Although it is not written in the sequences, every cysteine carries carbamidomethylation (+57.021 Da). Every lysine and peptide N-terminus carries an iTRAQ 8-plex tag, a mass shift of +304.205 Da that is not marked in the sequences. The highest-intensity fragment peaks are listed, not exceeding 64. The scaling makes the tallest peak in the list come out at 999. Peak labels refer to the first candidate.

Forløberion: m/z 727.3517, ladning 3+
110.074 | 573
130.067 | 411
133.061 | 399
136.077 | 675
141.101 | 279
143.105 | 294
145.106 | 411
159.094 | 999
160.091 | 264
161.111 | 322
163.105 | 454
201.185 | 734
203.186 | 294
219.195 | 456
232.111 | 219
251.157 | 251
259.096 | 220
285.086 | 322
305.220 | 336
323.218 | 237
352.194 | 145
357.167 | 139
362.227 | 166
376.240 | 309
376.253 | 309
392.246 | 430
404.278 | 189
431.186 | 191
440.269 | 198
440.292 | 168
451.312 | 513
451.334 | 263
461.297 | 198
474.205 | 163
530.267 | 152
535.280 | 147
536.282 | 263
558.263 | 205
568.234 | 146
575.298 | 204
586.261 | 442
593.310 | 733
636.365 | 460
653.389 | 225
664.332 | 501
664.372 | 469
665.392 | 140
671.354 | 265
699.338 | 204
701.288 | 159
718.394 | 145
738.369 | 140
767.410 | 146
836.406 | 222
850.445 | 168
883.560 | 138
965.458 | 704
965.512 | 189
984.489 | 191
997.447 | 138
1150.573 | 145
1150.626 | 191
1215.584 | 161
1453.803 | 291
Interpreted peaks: y1 +N = 133.061; y7 = 767.410; y11 = 1215.584; b1 +S = 392.246; b3 +SN = 593.310; b5 +AW = 850.445; b6 +D = 965.458; b3-H2O = 575.298; int(PSYTH) = 586.261; imm H = 110.074; imm Y = 136.077; imm W = 159.094
Hits:
#1 SSNAWDPSYTHIGIDVN	0.45
Observed mass: 2179.033 Da

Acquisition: Biological source: Arachis hypogaea. Sample conditions: run type: fraction series; material: shell; extract: high-pH reversed-phase peptide fraction; itraq channels: mixed treatment conditions. Enzyme: trypsin. Data acquired on TripleTOF 5600.